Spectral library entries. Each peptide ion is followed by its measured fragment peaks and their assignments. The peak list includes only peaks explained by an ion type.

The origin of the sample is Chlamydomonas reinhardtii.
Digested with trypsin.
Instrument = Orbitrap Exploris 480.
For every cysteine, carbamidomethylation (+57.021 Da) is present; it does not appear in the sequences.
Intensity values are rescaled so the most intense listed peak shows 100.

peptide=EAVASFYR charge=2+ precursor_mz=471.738
158.093 [23] (y1-NH3), 173.093 [18] (a2), 175.120 [100] (y1), 183.077 [10] (b2-H2O), 201.087 [13] (b2), 282.145 [8] (b3-H2O)
321.156 [7] (y2-NH3), 485.251 [14] (y3), 572.284 [53] (y4), 643.321 [78] (y5), 742.390 [31] (y6)
Match probability: 98%

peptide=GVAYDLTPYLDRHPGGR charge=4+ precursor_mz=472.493
155.083 [6] (int(PG)), 157.098 [27] (b2), 157.109 [4] (y1-H2O), 158.094 [4] (y1-NH3), 171.113 [6] (int(VA)), 175.120 [27] (y1)
187.144 [4] (int(LT-CO)), 201.124 [17] (int(DL-CO)), 207.113 [51] (int(AY-CO)), 215.140 [8] (int(LT)), 228.135 [8] (b3), 229.119 [7] (int(DL))
235.109 [9] (int(AY)), 251.104 [6] (int(YD-CO)), 279.099 [13] (int(YD)), 330.169 [4] (int(DLT)), 340.192 [24] (y6++), 350.136 [11] (int(AYD))
369.189 [5] (y4-NH3), 386.216 [13] (y4), 389.873 [7] (y10+++), 454.248 [6] (y8++), 523.276 [10] (y5), 535.779 [10] (y9++)
575.791 [19] (y10-NH3++), 584.306 [100] (y10++), 634.829 [28] (y11++), 662.351 [7] (y6-NH3), 691.371 [28] (y12++), 740.378 [8] (y13-NH3++)
748.884 [51] (y13++), 890.464 [6] (y8-NH3), 1150.583 [6] (y10-NH3)
Match probability: 99%

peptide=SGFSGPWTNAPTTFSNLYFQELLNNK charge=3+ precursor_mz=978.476
202.083 [13] (int(SN)), 228.135 [22] (int(NL)), 244.130 [10] (y2-NH3), 256.147 [12] (int(PW-CO)), 258.109 [14] (int(QE)), 261.157 [38] (y2)
264.135 [17] (a3), 276.136 [20] (int(FQ)), 282.146 [17] (int(PTT-H2O)), 284.141 [11] (int(PW)), 292.130 [18] (b3), 300.157 [10] (int(PTT))
358.173 [27] (y3-NH3), 371.195 [9] (int(QEL)), 375.200 [86] (y3), 379.161 [16] (b4), 405.178 [16] (int(FQE)), 488.284 [45] (y4)
518.262 [11] (int(FQEL)), 568.244 [11] (int(YFQE)), 570.272 [15] (int(PWTNA)), 601.369 [44] (y5), 648.299 [13] (int(PTTFSN)), 701.307 [10] (b7-H2O)
719.319 [25] (b7), 730.414 [40] (y6), 802.358 [11] (b8-H2O), 820.364 [15] (b8), 840.466 [10] (y7-H2O), 841.446 [29] (y7-NH3)
858.472 [38] (y7), 934.413 [13] (b9), 964.992 [12] (y16++), 987.432 [27] (b10-H2O), 1005.441 [62] (b10), 1151.577 [12] (y9-NH3)
1168.602 [100] (y9), 1281.683 [29] (y10), 1286.588 [14] (b13-H2O), 1287.589 [19] (b13-H2O M+1), 1304.605 [20] (b13), 1482.766 [28] (y12)
Match probability: 99%

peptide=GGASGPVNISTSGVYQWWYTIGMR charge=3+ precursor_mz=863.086
186.087 [4] (b3), 197.129 [4] (int(PV)), 200.140 [6] (int(NI-CO)), 226.119 [5] (int(SGV-H2O)), 228.135 [6] (int(NI)), 244.129 [4] (int(SGV))
254.150 [4] (int(GPV)), 255.109 [3] (b4-H2O), 292.130 [30] (int(YQ)), 306.160 [11] (y2), 311.172 [10] (int(PVN)), 330.140 [5] (b5)
345.172 [8] (y3-H2O), 346.154 [6] (y3-NH3), 363.182 [33] (y3), 368.194 [4] (int(GPVN)), 373.167 [7] (int(WW)), 424.256 [4] (int(PVNI))
459.238 [5] (y4-NH3), 476.265 [22] (y4), 478.210 [4] (int(YQW)), 508.251 [7] (b7-H2O), 526.263 [12] (b7), 577.315 [56] (y5)
611.795 [4] (y9-H2O++), 623.282 [7] (b8-NH3), 640.304 [7] (b8), 722.358 [5] (y6-H2O), 736.364 [11] (b9-NH3), 740.377 [100] (y6)
753.393 [13] (b9), 823.398 [7] (b10-NH3), 840.418 [4] (b10), 909.424 [9] (y7-NH3), 926.457 [93] (y7), 1010.491 [4] (b12-H2O)
1067.516 [4] (b13-H2O), 1085.529 [11] (b13), 1095.514 [5] (y8-NH3), 1112.538 [62] (y8), 1113.540 [75] (y8 M+1), 1149.559 [4] (y20-NH3++)
1166.572 [8] (b14-H2O), 1184.591 [14] (b14), 1185.591 [16] (b14 M+1), 1223.574 [13] (y9-NH3), 1240.599 [19] (y9), 1241.599 [25] (y9 M+1)
1330.635 [4] (b15-NH3), 1347.659 [4] (b15), 1348.658 [4] (b15 M+1), 1403.660 [12] (y10), 1475.707 [6] (b16), 1476.714 [9] (b16 M+1)
Match probability: 99%